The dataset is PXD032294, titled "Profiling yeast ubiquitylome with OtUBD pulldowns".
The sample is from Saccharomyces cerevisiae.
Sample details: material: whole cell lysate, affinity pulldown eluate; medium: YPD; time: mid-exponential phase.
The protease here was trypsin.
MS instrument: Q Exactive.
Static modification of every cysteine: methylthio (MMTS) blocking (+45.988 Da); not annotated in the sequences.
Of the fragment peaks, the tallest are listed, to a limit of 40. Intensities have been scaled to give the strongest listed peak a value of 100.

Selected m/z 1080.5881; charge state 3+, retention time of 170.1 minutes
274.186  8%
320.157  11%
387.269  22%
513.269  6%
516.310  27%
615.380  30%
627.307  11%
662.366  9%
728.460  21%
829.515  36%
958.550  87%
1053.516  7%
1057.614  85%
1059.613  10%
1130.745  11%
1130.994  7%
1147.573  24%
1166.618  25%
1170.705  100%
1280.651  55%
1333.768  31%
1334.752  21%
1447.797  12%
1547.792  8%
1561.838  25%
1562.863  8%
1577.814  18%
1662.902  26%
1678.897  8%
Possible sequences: {"GVYLDAPTHVLNPSLTNNYLVETLVEIVR": "very likely"}
Modifications: none
Elemental formula: C147H235N37O45
Monoisotopic mass: 3238.7238 Da
Intensity explained: 86%
Bond coverage: 17 of 28
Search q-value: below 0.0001
Organism: Saccharomyces cerevisiae
Precursor neutral mass: 3238.742 Da
Residues the ladder does not order: G1-Y3, L4-V10, P13-L15, V28-R29
Peak assignments:
1170.705: y10+
958.550: y8+
1057.614: y9+
1280.651: b12+
829.515: y7+
1333.768: y11+
615.380: y5+
516.310: y4+
1662.902: y14+
1166.618: b11+
1561.838: y13+
387.269: y3+
728.460: y6+
1577.814: b15+
1447.797: y12+
320.157: b3+
627.307: internal-PSLTNN
1678.897: b16+
274.186: y2+
1053.516: b10+